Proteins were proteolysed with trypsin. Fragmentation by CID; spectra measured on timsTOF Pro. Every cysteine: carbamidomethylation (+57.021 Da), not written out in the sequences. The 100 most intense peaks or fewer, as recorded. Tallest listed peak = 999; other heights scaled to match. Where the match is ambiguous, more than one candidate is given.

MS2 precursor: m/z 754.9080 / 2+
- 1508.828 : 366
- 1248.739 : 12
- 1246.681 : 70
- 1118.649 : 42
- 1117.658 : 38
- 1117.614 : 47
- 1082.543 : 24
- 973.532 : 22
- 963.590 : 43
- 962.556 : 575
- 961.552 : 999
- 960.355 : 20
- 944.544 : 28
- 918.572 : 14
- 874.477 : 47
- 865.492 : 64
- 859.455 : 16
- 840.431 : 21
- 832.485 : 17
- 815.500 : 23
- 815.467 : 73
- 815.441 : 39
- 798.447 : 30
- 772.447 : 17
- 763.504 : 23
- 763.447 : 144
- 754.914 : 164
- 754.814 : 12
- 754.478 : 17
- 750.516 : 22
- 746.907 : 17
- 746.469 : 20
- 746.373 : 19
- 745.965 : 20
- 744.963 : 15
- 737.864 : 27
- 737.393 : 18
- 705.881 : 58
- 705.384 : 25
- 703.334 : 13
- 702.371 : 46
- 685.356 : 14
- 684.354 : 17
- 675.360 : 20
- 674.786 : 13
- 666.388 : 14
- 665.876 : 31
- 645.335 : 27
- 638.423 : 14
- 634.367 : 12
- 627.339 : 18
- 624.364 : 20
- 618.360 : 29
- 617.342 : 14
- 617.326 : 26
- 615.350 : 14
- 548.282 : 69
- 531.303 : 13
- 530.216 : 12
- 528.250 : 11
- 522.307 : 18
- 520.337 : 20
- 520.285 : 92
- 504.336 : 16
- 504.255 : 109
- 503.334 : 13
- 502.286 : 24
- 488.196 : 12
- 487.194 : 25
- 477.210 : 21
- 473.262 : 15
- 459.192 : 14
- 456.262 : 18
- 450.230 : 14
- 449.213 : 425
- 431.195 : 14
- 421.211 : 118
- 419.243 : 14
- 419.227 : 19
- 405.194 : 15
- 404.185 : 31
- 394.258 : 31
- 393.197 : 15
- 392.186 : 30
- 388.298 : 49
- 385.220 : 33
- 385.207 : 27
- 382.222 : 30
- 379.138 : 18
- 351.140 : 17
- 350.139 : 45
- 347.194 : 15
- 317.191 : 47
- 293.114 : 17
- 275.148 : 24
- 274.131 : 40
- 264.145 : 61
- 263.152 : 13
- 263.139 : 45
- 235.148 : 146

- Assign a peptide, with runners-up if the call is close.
  VYEGVPTPYDKIK
Assignment confidence: 99%

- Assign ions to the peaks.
  - y3, 388.298
- y4, 503.334
- y5, 666.388
- y6, 763.447
- y6(2+), 382.222
- y8, 961.552
- y10, 1117.614
- y11, 1246.681
- y12(2+), 705.384
- b2, 263.139
- b3, 392.186
- b4, 449.213
- b5, 548.282
- b6, 645.335
- b7, 746.373
- y9-NH3(2+), 522.307
- b4-H2O, 431.195
- a2, 235.148
- a4, 421.211
- a5, 520.285
- prec(2+), 754.914
- internal YEG, 350.139
- internal PYDK, 504.255
- internal YEG isotope, 351.140
- y8 isotope, 962.556

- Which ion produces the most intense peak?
  m/z 961.552 is due to y8, that is, the last 8 residues (PTPYDKIK), charge 1+.